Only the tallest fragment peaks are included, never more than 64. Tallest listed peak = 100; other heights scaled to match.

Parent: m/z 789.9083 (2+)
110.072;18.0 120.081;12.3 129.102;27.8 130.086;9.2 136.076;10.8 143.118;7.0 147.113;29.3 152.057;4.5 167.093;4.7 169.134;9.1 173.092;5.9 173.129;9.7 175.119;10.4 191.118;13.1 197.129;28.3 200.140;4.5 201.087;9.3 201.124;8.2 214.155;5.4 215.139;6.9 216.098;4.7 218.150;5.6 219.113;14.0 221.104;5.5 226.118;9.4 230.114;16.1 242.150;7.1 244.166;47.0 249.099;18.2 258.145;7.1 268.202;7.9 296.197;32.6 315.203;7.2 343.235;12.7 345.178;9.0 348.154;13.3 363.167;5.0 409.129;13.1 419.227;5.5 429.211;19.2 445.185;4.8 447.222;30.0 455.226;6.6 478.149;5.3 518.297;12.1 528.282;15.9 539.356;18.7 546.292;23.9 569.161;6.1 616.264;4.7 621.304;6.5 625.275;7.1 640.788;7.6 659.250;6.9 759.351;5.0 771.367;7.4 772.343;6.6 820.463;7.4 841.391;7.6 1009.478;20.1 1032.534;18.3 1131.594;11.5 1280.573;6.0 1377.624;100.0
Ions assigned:
m/z 147.113: y1
m/z 218.150: y2
m/z 1032.534: y10
m/z 1131.594: y11
m/z 219.113: b2
m/z 129.102: y1-H2O
m/z 130.086: y1-NH3
m/z 200.140: y2-H2O
m/z 201.124: y2-NH3
m/z 191.118: a2
m/z 120.081: imm(F)
Best match: AFTQVNSEDKGALAK
Certainty: 0.85
Monoisotopic mass: 1577.8049 Da
Precursor error: -1.8 ppm
Explained intensity: 18%
Cleavages seen: 5 of 14
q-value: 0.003
Protein's organism: Mus musculus
Measured neutral mass: 1577.802 Da
Stretches of unproven order: A1-F2, T3-Q4, N6-L13

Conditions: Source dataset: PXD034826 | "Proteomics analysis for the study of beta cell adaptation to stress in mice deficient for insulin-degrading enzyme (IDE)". The sample was taken from Mus musculus. Sample conditions: strain: NOD; material: pancreatic islets. The peptides result from digestion with trypsin. Measurements were performed with timsTOF as the instrument. The software merged each recognised isotope cluster into one peak at charge 1.